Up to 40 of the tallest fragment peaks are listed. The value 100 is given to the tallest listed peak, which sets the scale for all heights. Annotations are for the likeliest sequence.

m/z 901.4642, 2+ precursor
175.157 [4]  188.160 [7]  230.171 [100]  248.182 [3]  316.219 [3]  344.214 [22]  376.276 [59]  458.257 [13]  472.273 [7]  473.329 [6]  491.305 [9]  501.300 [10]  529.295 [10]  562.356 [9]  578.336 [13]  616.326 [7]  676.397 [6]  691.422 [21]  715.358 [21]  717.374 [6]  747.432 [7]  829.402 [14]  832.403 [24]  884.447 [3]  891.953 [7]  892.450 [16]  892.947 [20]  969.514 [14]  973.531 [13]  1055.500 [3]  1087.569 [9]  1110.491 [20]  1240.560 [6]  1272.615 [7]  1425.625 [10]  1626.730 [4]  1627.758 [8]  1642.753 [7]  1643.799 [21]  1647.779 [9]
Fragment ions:
230.171 tag ion
316.219 a1
344.214 b1
376.276 y1
472.273 b2
562.356 y2
676.397 y3
715.358 b4
747.432 y4
829.402 b5
892.947 p-NH3^2
973.531 y6
1055.500 b7
1087.569 y7
Putative IDs:
#1 (+229.16)-NQQDNPEANWK(+229.16), near certain, 98%
Mods: a TMT 6/10/11-plex tag on the N-terminus and a TMT 6/10/11-plex tag on K11; Formula: C72[13C]8H122N20[15N]2O25; Mass error: -1.2 ppm; Source protein: DnaJ homolog subfamily C member 13 (DNAJC13, O75165); Position in protein: 1952-1962; Taxon: Homo sapiens; Neutral mass: 1800.914 Da; Order not shown by the fragments: Q3-D4, P6-E7
Probably co-isolated: (+229.16)-NNASTDYDLSDK(+229.16), 2+, precursor 900.96. Ions: b2 458.257, y2 491.305, b3 529.295, y3 578.336, b4 616.326, y4 691.422, b5 717.374, b6 832.403, y6 969.514, b8 1110.491, y9 1272.615

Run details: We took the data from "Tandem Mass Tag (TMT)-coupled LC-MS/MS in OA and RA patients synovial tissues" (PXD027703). Species of origin: Homo sapiens. Experimental condition: run type: fraction series; material: synovial tissue; mixed groups: rheumatoid arthritis pools and osteoarthritis pools; extract: high pH reversed-phase peptide fraction. Peptides were generated by digestion with trypsin. MS instrument: Q Exactive | fragmentation: HCD.